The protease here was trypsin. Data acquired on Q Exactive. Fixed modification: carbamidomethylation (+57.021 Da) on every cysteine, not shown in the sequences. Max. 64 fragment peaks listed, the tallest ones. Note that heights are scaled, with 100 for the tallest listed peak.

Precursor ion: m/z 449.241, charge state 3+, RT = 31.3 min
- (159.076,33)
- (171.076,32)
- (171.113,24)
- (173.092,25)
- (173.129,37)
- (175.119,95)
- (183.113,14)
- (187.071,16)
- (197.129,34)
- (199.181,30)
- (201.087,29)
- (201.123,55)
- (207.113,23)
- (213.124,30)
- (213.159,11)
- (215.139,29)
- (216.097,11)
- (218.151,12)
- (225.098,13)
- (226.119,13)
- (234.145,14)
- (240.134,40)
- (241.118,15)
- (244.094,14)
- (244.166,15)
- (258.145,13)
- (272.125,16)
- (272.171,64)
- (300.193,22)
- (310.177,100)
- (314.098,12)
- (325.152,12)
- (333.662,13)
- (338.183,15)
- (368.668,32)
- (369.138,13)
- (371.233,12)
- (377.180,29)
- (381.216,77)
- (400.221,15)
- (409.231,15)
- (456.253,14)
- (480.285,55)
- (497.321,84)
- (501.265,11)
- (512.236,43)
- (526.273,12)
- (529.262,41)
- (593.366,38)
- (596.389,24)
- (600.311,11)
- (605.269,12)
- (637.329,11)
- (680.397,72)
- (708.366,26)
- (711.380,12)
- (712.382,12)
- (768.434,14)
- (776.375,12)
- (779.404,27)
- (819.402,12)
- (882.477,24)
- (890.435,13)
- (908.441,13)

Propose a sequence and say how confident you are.
KEAAEHSLVAYK (99%)

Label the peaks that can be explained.
310.177 → y2
381.216 → y3
680.397 → y6
480.285 → y4
512.236 → b5-NH3
529.262 → b5
240.134 → b2-H2O
593.366 → y5
368.668 → b7-NH3++
377.180 → b7++
300.193 → int(SLV)
272.125 → int(EAA)
400.221 → b4
338.183 → int(HSL)
409.231 → y7++
241.118 → b2-NH3
258.145 → b2
333.662 → b6++
325.152 → b6-NH3++
600.311 → b11++
501.265 → a5

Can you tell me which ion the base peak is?
What appears at m/z 310.177 is y2, namely the last 2 residues (YK), charge 1+.